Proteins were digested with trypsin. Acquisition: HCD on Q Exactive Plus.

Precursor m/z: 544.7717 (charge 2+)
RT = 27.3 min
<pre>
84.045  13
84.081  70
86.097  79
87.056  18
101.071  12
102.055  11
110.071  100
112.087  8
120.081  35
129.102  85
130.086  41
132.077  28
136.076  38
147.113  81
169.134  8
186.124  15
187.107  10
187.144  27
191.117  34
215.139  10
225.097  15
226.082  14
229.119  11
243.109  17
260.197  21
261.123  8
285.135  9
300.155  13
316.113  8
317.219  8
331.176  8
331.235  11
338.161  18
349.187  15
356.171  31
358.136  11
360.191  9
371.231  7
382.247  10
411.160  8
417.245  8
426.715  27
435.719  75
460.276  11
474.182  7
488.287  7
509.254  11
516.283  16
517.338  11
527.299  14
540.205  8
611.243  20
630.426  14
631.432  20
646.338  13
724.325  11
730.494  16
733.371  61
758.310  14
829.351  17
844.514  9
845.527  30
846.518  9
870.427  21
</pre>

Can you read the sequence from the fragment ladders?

Neutral mass 1087.529 Da (precursor m/z 544.7717, 2+).

y ladder, starting at 19.018 for water plus a proton, read from the C-terminus:
y1 147.113: +128.095 = K
y2 260.197: +113.084 = L/I
y3 331.235: +71.038 = A
y4 460.276: +129.041 = E
y 646.338: +186.062 = a gap, perhaps W, or A + D, or E + G
y 733.371: +87.033 = S
y 870.427: +137.056 = H
MH+ - last y ion: 218.11 = a gap, perhaps A + F

From a start of one proton (1.007), the b ions read from the N-terminal end:
b 356.171: +355.164 = a gap (residues unknown)
b 758.310: +402.139 = a gap (residues unknown)
b 829.351: +71.041 = A
Delta (MH+ - H2O - last b): 241.17 = a gap, perhaps K + L/I

Result: [218.11 Da]HS[186.062 Da]EALK, incomplete where a mass is shown. Mass does not tell L from I, so L stands for either.

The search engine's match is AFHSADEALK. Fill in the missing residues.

218.11 = AF (calculated 218.106)
186.062 = AD (calculated 186.064)
The whole peptide comes to 1087.530 Da, against 1087.529 measured.

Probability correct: 99%
Peak identities:
| m/z | ion |
|---|---|
| 84.045 | Imm-E-H2O |
| 84.081 | Imm-K-NH3 |
| 86.097 | Imm-L/I |
| 102.055 | Imm-E |
| 110.071 | Imm-H |
| 120.081 | Imm-F |
| 129.102 | y1-H2O |
| 130.086 | y1-NH3 |
| 147.113 | y1 |
| 191.117 | a2 |
| 225.097 | int HS |
| 260.197 | y2 |
| 285.135 | int FH |
| 316.113 | int ADE |
| 331.235 | y3 |
| 338.161 | b3-H2O |
| 356.171 | b3 |
| 411.160 | int HSAD |
| 426.715 | y8-H2O^2+ |
| 435.719 | y8^2+ |
| 460.276 | y4 |
| 509.254 | y9^2+ |
| 646.338 | y6 |
| 733.371 | y7 |
| 758.310 | b7 |
| 829.351 | b8 |
| 870.427 | y8 |